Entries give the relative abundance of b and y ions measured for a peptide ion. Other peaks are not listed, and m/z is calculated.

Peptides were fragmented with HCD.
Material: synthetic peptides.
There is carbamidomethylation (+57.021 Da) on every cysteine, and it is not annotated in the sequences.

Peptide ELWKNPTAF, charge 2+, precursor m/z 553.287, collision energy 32
166.086 (10000) (y1)
237.123 (3723) (y2)
243.134 (1282) (b2)
338.171 (224) (y3)
432.224 (137) (y7++)
435.224 (2484) (y4)
435.229 (2484) (b7++)
470.748 (178) (b8++)
549.267 (1158) (y5)
557.308 (341) (b4)
671.351 (1685) (b5)
677.362 (1655) (y6)
768.404 (128) (b6)
863.441 (2324) (y7)
869.452 (320) (b7)
940.489 (594) (b8)

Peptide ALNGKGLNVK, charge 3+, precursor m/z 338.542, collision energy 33
147.113 (10000) (y1)
185.128 (1998) (b2)
246.181 (1667) (y2)
329.716 (798) (y6++)
358.227 (1884) (y7++)
360.224 (1921) (y3)
384.722 (1375) (b8++)
415.248 (1388) (y8++)
473.308 (911) (y4)
530.330 (8623) (y5)
658.425 (873) (y6)
715.446 (3203) (y7)

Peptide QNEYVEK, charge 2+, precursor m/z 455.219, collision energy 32
147.113 (10000) (y1)
276.155 (5317) (y2)
375.224 (6343) (y3)
538.287 (3250) (y4)
667.330 (2637) (y5)

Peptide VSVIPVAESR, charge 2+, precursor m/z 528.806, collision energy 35
175.119 (1406) (y1)
187.108 (1201) (b2)
262.151 (635) (y2)
286.176 (1398) (b3)
329.680 (1691) (y6++)
386.222 (126) (y7++)
391.194 (123) (y3)
462.231 (860) (y4)
561.299 (531) (y5)
658.352 (10000) (y6)
771.436 (977) (y7)
957.536 (331) (y9)

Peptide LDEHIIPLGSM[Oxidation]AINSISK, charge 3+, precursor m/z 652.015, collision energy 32
147.113 (1096) (y1)
229.118 (361) (b2)
234.145 (3120) (y2)
304.656 (79) (b5++)
347.229 (384) (y3)
361.198 (360) (b6++)
409.724 (1858) (b7++)
434.261 (1393) (y4)
440.234 (811) (y8++)
466.266 (306) (b8++)
483.750 (547) (y9++)
494.777 (418) (b9++)
495.220 (2869) (b4)
512.261 (86) (y10++)
538.293 (336) (b10++)
548.304 (4050) (y5)
568.803 (81) (y11++)
608.304 (7583) (b5)
611.810 (167) (b11++)
617.329 (1691) (y12++)
647.329 (343) (b12++)
661.388 (4128) (y6)
721.388 (10000) (b6)
732.425 (6011) (y7)
804.409 (93) (b15++)
818.441 (801) (b7)
879.460 (1161) (y8)
931.525 (984) (b8)
966.492 (593) (y9)
988.546 (1199) (b9)
1023.514 (1854) (y10)
1075.578 (468) (b10)
1136.598 (273) (y11)
1233.651 (166) (y12)
1293.651 (217) (b12)

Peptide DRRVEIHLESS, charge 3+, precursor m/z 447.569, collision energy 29
106.050 (1155) (y1)
193.082 (1707) (y2)
322.124 (108) (y3)
328.677 (277) (b5++)
385.219 (339) (b6++)
435.209 (53) (y4)
453.749 (10000) (b7++)
510.291 (2896) (b8++)
574.812 (4849) (b9++)
618.328 (700) (b10++)

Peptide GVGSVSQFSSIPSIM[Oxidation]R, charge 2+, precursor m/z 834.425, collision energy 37
157.097 (3938) (b2)
175.119 (2600) (y1)
214.119 (1509) (b3)
301.151 (3240) (b4)
322.154 (790) (y2)
400.219 (518) (b5)
435.238 (269) (y3)
487.251 (227) (b6)
522.270 (512) (y4)
619.323 (10000) (y5)
732.407 (892) (y6)
819.439 (1926) (y7)
906.471 (3425) (y8)
1053.540 (2776) (y9)
1181.598 (712) (y10)
1268.630 (1993) (y11)
1367.699 (242) (y12)

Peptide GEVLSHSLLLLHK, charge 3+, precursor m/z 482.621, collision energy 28
147.113 (1064) (y1)
187.071 (4585) (b2)
255.674 (192) (y4++)
284.172 (881) (y2)
286.140 (1089) (b3)
312.216 (200) (y5++)
397.256 (598) (y3)
399.224 (269) (b4)
480.803 (1937) (y8++)
510.340 (964) (y4)
524.319 (4343) (y9++)
580.861 (6191) (y10++)
623.424 (1046) (y5)
630.395 (10000) (y11++)
823.540 (927) (y7)
1047.631 (188) (y9)

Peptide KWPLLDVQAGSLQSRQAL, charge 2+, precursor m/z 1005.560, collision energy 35
132.102 (448) (y1)
315.182 (2765) (b2)
412.234 (565) (b3)
487.299 (1118) (y4)
574.331 (2803) (y5)
629.349 (619) (y12++)
638.402 (575) (b5)
702.389 (2129) (y6)
753.429 (674) (b6)
815.473 (1677) (y7)
840.465 (478) (b15++)
848.473 (2265) (y16++)
852.498 (598) (b7)
902.505 (2171) (y8)
941.513 (1565) (y17++)
959.527 (9779) (y9)
1030.564 (9324) (y10)
1158.623 (10000) (y11)
1257.691 (7250) (y12)
1372.718 (6214) (y13)
1485.802 (2604) (y14)
1695.939 (1320) (y16)